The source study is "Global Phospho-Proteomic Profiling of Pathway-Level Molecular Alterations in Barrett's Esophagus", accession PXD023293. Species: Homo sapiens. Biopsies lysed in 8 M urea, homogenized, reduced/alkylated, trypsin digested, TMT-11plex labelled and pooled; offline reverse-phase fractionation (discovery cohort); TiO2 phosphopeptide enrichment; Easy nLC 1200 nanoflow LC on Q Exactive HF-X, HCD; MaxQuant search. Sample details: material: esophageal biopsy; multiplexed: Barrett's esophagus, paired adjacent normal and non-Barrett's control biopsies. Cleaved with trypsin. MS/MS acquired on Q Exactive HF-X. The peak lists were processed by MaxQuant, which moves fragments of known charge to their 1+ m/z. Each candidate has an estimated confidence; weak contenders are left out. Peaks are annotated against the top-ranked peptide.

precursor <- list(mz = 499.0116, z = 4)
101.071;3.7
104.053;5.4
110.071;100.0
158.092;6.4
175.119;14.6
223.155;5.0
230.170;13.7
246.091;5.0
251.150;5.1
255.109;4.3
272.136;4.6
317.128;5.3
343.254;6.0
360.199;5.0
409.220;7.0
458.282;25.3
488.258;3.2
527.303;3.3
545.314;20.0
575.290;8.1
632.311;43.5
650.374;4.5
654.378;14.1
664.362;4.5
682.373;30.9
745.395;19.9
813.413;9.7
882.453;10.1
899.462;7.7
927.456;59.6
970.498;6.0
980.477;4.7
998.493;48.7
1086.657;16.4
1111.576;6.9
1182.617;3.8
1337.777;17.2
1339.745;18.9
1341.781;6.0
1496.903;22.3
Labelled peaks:
175.119  y1 +R
360.199  y3 +AN
488.258  y4 +Q
575.290  y5 +S
632.311  y6 +G
745.395  y7 +L
882.453  y8 +H
343.254  b1 +[+229.1629]-L
458.282  b2 +N[+0.9840]
545.314  b3 +S
682.373  b4 +H
813.413  b5 +M
927.456  b6 +N
998.493  b7 +A
1111.576  b8 +L
158.092  y1-NH3
272.136  y2-NH3
527.303  b3-H2O
664.362  b4-H2O
980.477  b7-H2O
654.378  a4
899.462  a6
970.498  a7
223.155  int. LH-CO
246.091  int. MN
251.150  int. LH
317.128  int. MNA
101.071  imm Q
104.053  imm M
110.071  imm H
230.170  cleaved tag
Peptide matches:
#1 [+229.1629]-LN[+0.9840]SHMNALHLGSQANR [secure, 99%]
Molecular formula: C80[13C]4H138N27[15N]O26S; Monoisotopic mass: 1992.0162 Da; Precursor error: +0.5 ppm; Bond coverage: 14 of 15; Source protein: Glucose-6-phosphate 1-dehydrogenase (G6PD, P11413); Protein positions: 121-136; Protein's organism: Homo sapiens; Observed mass: 1992.017 Da; Order not fixed by the main ion series: A14-N15